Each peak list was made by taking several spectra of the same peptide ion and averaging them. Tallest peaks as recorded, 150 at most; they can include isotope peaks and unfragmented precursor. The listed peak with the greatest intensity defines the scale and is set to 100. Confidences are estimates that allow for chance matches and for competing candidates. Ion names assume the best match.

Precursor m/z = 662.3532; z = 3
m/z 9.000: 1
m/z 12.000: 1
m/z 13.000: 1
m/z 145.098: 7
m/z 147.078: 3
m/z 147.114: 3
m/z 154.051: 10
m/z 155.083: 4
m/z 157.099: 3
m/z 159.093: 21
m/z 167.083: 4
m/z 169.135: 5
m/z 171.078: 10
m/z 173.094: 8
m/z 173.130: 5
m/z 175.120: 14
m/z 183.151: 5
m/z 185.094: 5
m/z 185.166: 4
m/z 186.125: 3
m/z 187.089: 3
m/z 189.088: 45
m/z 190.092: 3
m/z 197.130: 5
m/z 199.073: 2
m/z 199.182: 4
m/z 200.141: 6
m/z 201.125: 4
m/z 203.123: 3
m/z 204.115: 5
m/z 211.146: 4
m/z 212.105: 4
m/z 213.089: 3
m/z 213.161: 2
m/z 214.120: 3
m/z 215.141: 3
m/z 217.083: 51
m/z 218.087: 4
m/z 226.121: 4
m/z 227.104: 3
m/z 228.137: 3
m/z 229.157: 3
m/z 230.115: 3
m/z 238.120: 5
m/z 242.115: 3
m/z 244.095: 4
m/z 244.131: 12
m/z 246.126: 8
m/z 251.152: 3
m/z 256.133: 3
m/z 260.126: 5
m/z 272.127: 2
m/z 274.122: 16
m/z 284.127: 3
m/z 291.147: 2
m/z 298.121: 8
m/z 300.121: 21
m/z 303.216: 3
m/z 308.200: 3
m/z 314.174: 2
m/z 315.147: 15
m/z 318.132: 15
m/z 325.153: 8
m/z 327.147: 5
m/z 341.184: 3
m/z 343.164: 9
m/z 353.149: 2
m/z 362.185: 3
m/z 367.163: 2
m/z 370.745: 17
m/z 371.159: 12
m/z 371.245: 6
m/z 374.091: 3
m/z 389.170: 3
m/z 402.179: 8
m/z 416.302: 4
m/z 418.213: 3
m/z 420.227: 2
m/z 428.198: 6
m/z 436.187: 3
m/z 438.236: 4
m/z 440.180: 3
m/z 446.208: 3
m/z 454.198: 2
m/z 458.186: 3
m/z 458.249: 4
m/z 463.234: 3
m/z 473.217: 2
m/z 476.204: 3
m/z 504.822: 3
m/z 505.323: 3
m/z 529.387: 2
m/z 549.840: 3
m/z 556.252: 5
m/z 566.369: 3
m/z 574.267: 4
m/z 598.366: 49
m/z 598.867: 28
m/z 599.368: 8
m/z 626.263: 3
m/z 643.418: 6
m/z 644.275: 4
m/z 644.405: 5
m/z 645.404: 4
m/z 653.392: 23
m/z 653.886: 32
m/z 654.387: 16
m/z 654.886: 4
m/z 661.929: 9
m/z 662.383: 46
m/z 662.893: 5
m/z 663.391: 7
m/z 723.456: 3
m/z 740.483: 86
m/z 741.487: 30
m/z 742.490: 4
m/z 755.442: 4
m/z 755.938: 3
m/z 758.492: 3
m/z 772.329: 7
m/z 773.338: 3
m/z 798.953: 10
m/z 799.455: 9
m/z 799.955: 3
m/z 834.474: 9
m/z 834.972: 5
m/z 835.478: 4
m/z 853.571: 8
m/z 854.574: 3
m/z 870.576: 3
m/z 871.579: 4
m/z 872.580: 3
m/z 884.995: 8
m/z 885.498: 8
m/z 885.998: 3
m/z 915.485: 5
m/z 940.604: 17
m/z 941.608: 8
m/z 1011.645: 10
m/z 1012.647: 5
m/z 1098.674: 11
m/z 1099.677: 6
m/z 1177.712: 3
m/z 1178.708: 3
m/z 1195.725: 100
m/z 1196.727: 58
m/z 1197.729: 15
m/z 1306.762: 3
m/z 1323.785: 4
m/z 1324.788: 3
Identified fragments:
175.120 → y1
303.216 → y2
416.302 → y3
529.387 → y4
740.483 → y6
370.745 → y6²⁺
853.571 → y7
940.604 → y8
1011.645 → y9
1098.674 → y10
549.840 → y10²⁺
1195.725 → y11
598.366 → y11²⁺
1323.785 → y12
755.442 → y13²⁺
798.953 → y14²⁺
834.474 → y15²⁺
884.995 → y16²⁺
217.083 → b2
318.132 → b3
389.170 → b4
476.204 → b5
200.141 → y3-NH3²⁺
723.456 → y6-NH3
1177.712 → y11-H2O
1178.708 → y11-NH3
1306.762 → y12-NH3
653.392 → y12-H2O²⁺
653.886 → y12-NH3²⁺
199.073 → b2-H2O
300.121 → b3-H2O
371.159 → b4-H2O
644.275 → b6-H2O
772.329 → b7-H2O
189.088 → a2
145.098 → int(TA-CO)
155.083 → int(TA-H2O)
157.099 → int(PS-CO)
167.083 → int(PS-H2O)
173.094 → int(TA)
173.130 → int(SI-CO)
183.151 → int(IP-CO)
185.094 → int(PS)
201.125 → int(SI)
211.146 → int(IP)
212.105 → int(PN)
226.121 → int(QP)
228.137 → int(NL)
238.120 → int(PSA-H2O)
242.115 → int(TAS-H2O)
246.126 → int(SW-CO)
256.133 → int(PSA)
260.126 → int(TAS)
274.122 → int(SW)
315.147 → int(WQ)
343.164 → int(PSAS)
402.179 → int(SWQ)
446.208 → int(TASW)
473.217 → int(ASWQ)
566.369 → int(PNLLK)
159.093 → imm(W)
190.092 → a2 13C
218.087 → b2 13C
371.245 → y6²⁺ 13C
598.867 → y11²⁺ 13C
599.368 → y11²⁺ 13C2
654.387 → y12-NH3²⁺ 13C
654.886 → y12-NH3²⁺ 13C2
741.487 → y6 13C
742.490 → y6 13C2
755.938 → y13²⁺ 13C
773.338 → b7-H2O 13C
799.455 → y14²⁺ 13C
799.955 → y14²⁺ 13C2
834.972 → y15²⁺ 13C
835.478 → y15²⁺ 13C2
854.574 → y7 13C
885.498 → y16²⁺ 13C
885.998 → y16²⁺ 13C2
941.608 → y8 13C
1012.647 → y9 13C
1099.677 → y10 13C
1196.727 → y11 13C
1197.729 → y11 13C2
1324.788 → y12 13C
Proposed peptides:
* SETASWQPSASIPNLLKR, 0.99
Elemental formula: C87H141N25O28 | Bonds covered: 15 of 17 | Protein match: Elongation factor P--(R)-beta-lysine ligase (epmA, P0A8N7) | Protein positions: 2-19 | Species: Escherichia coli

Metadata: The sample was sourced from Escherichia coli. MS2 fragmentation method: HCD.